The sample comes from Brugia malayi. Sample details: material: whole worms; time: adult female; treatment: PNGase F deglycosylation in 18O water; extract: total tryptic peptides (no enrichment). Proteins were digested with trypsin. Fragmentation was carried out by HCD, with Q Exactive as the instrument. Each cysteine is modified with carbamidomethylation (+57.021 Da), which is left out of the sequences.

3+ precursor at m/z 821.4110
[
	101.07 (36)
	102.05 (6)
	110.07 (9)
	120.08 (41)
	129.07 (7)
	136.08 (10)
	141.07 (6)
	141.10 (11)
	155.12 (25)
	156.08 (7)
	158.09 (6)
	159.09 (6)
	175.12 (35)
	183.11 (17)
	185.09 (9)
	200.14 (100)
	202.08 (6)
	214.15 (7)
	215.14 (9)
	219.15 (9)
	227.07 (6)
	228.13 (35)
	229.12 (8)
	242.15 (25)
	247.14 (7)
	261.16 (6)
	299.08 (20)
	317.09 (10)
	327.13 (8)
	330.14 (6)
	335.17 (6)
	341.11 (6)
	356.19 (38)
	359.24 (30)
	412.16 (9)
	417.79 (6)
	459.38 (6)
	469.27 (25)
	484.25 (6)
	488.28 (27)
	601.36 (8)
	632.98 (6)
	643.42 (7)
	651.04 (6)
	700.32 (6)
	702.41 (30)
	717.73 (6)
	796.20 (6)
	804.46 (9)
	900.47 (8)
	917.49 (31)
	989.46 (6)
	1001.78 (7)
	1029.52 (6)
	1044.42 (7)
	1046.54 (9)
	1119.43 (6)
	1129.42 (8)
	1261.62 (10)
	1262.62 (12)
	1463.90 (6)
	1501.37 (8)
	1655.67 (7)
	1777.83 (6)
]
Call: NIQLFVEDNQGGTENTTIEALR - firm
Modified residues: none; Chemical formula: C104H168N30O39; Calculated mass: 2461.2085 Da; Mass error: +1.1 ppm; Bonds covered: 11 of 21; Protein: Bm6793 (bma-txl-1, A0A0H5SRG5); Protein positions: 236-257; Species: Brugia malayi; Stretches of unproven order: N1-I2, F5-Q10, G11-T13, N15-T16, A20-L21
Explained peaks: a_2 = 200.14, Imm-F = 120.08, b_3 = 356.19, Imm-Q = 101.07, b_2 = 228.13, y_1 = 175.12, y_8 = 917.49, y_6 = 702.41, y_3 = 359.24, y_4 = 488.28, b_4 = 469.27, internal IQ = 242.15, y_12 iso1 = 1262.62, y_12 = 1261.62, internal FV-CO = 219.15, y_9 = 1046.54, internal TI = 215.14, y_5 = 601.36, internal VE = 229.12, y_8-NH3 = 900.47, internal IQ-CO = 214.15, internal FV = 247.14, y_1-NH3 = 158.09, internal LF = 261.16, Imm-E = 102.05, y_9-NH3 = 1029.52